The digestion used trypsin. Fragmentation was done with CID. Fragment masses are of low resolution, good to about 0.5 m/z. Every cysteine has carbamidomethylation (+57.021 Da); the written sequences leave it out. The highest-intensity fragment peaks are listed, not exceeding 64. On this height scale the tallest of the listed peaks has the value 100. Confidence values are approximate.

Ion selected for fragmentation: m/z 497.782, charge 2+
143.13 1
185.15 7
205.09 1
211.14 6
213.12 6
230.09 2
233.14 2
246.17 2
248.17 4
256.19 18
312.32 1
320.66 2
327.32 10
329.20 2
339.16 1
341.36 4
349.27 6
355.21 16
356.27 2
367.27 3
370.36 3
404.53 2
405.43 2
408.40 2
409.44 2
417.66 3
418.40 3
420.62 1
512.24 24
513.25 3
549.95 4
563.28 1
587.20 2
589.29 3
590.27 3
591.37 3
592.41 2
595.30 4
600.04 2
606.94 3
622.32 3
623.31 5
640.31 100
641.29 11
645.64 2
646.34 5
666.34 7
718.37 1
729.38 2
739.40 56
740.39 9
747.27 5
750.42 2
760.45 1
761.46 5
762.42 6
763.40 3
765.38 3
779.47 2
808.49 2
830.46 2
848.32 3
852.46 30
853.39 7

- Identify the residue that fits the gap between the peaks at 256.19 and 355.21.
  Taking the difference yields 99.02, in agreement with valine (V), residue mass 99.07.

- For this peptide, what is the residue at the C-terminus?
  K, that is, lysine.

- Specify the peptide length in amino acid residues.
  A total of 9 residues.

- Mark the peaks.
  230.09 is y2-H2O | 248.17 is y2 | 256.19 is b3 | 327.32 is a4 | 349.27 is y3 | 355.21 is b4 | 356.27 is b4 isotope | 370.36 is y6 2+ | 512.24 is y4 | 513.25 is y4 isotope | 622.32 is y5-H2O | 623.31 is y5-NH3 | 640.31 is y5 | 641.29 is y5 isotope | 646.34 is b6 | 739.40 is y6 | 740.39 is y6 isotope | 747.27 is b7 | 848.32 is b8 | 852.46 is y7 | 853.39 is y7 isotope

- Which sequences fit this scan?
  AALVQYTTK [99%]